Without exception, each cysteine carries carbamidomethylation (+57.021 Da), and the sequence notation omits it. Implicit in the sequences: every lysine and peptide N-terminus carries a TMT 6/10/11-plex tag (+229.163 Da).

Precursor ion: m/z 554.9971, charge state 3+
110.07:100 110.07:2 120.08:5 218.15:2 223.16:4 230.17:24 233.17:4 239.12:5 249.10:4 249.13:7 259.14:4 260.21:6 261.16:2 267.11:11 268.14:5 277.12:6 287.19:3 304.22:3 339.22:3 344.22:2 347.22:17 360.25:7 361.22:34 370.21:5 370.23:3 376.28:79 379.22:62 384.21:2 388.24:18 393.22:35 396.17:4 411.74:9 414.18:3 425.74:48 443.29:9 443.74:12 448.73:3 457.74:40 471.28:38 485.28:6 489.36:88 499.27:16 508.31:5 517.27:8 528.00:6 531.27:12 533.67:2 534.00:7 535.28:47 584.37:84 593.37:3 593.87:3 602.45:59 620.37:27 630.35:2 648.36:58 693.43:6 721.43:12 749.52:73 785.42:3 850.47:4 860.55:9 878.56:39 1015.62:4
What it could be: {"GTM(+15.99)LHEFLIK": "almost certain"}
Chemical formula: C71[13C]8H129N15[15N]2O19S
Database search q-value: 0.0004
Protein match: Aliphatic sulfonates family ABC transporter, periplsmic ligand-binding protein (Dhaf_3641, B8FQX1)
Organism: Desulfitobacterium hafniense
Residues the ladder does not order: none
Ion assignments:
110.07 100 imm H
110.07 2 n/a
120.08 5 imm F
218.15 2 n/a
223.16 4 n/a
230.17 24 whole tag
233.17 4 int. FL-CO
239.12 5 int. HE-CO
249.10 4 int. HE-H2O
249.13 7 int. EF-CO
259.14 4 n/a
260.21 6 n/a
261.16 2 int. FL
267.11 11 int. HE
268.14 5 n/a
277.12 6 int. EF
287.19 3 b1
304.22 3 n/a
339.22 3 n/a
344.22 2 n/a
347.22 17 n/a
360.25 7 a2
361.22 34 n/a
370.21 5 n/a
370.23 3 b2-H2O
376.28 79 y1
379.22 62 n/a
384.21 2 b5-H2O++
388.24 18 b2
393.22 35 b5++
396.17 4 int. HEF-H2O
411.74 9 n/a
414.18 3 int. HEF
425.74 48 n/a
443.29 9 n/a
443.74 12 n/a
448.73 3 b6-H2O++
457.74 40 b6++
471.28 38 b3-CH4SO
485.28 6 n/a
489.36 88 y2
499.27 16 n/a
508.31 5 y6++
517.27 8 b3-H2O
528.00 6 n/a
531.27 12 b7++
533.67 2 parent-CH4SO+++
534.00 7 n/a
535.28 47 b3
584.37 84 b4-CH4SO
593.37 3 n/a
593.87 3 n/a
602.45 59 y3
620.37 27 a4
630.35 2 b4-H2O
648.36 58 b4
693.43 6 n/a
721.43 12 b5-CH4SO
749.52 73 y4
785.42 3 b5
850.47 4 b6-CH4SO
860.55 9 y5-H2O
878.56 39 y5
1015.62 4 y6

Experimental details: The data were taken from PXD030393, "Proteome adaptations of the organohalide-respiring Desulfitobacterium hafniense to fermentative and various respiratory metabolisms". This one is from Desulfitobacterium hafniense DCB-2. The sample: strain: DCB-2; material: cells; extract: OFF-Gel peptide fraction; fraction: 09. Enzyme used for proteolysis: trypsin. The measurements used Orbitrap Fusion Lumos as the mass spectrometer and HCD for fragmentation.